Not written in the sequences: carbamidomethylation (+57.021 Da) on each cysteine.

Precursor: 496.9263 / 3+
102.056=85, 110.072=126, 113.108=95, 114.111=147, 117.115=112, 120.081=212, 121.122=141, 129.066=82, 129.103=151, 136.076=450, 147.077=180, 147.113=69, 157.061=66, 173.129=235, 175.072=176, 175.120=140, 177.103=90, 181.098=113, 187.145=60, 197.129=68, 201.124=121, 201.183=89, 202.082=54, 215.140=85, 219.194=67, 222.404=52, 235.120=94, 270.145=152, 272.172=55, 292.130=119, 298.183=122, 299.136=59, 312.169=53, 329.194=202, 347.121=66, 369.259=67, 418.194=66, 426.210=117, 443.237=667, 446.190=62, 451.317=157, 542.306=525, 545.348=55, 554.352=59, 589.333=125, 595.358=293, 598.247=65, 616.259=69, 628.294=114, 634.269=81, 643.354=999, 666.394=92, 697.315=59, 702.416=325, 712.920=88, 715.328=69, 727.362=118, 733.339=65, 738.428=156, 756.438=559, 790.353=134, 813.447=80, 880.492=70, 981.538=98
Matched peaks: y1 +R (175.120), y2 +P (272.172), y3 +G (329.194), y4 +N (443.237), y5 +V (542.306), y6 +T (643.354), y7 +L (756.438), b2 +SS (175.072), b7 (634.269), b8 +V (733.339), y3-NH3 (312.169), y4-NH3 (426.210), y7-H2O (738.428), b2-H2O (157.061), b3-H2O (270.145), b7-H2O (616.259), b8-H2O (715.328), a2 (147.077), int SL-CO (173.129), int LT-CO (187.145), int LT-H2O (197.129), int SL (201.124), int LT (215.140), int SSDG (347.121)
Peptide: SSLSSDGVLTVNGPR
Assignment confidence: 99%
Mods: none
Precursor mass error: -0.6 ppm
Matched intensity: 52%
Protein: Alpha-crystallin B chain (CRYAB, P02511)
Protein positions: 135-149
Protein's organism: Homo sapiens
Neutral mass: 1487.757 Da
Stretches of unproven order: L3-G7

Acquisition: The biological material was derived from Homo sapiens. Experimental condition: material: kidney tissue; method: LC-MS/MS, Q Exactive HF. Fragmentation = HCD.